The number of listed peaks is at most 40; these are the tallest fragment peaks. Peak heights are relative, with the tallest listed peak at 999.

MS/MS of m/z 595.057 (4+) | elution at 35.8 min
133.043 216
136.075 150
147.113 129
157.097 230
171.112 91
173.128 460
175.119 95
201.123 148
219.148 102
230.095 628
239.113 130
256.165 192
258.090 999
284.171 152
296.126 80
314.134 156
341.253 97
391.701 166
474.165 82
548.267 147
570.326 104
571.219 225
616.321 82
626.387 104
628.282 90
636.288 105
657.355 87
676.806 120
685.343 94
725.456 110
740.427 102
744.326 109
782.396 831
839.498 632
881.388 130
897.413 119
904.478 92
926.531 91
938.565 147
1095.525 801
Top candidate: VGVIKEVNVSPC(cam)PTDPC(cam)QLHK (confidence 0.99)
Elemental formula: C102H169N29O32S2
Theoretical neutral mass: 2376.1930 Da
Explained intensity: 76%
Bonds covered: 13 of 20
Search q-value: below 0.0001
Species: Mus musculus
Marked peaks: 258.090 (internal PC(cam)), 782.396 (y6), 1095.525 (y9), 839.498 (b8), 230.095 (internal PC(cam)-CO), 157.097 (b2), 571.219 (internal PC(cam)PTD), 133.043 (imm C(cam)), 256.165 (b3), 391.701 (y6++), 314.134 (internal PTD), 284.171 (y2), 938.565 (b9), 548.267 (y9++), 147.113 (y1), 676.806 (y11++), 725.456 (b7), 636.288 (internal PC(cam)QLH), 626.387 (b6), 341.253 (internal VIK), 685.343 (y5), 628.282 (y10++), 474.165 (internal C(cam)PTD), 296.126 (internal PTD-H2O)

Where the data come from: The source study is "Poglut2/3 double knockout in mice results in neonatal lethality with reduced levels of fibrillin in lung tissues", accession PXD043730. The sample comes from Mus musculus. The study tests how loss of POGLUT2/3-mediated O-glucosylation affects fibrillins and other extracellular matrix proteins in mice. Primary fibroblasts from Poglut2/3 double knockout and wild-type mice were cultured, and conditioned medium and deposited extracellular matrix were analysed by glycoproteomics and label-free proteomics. Protease for the digest: trypsin. Measured on Q Exactive (HCD).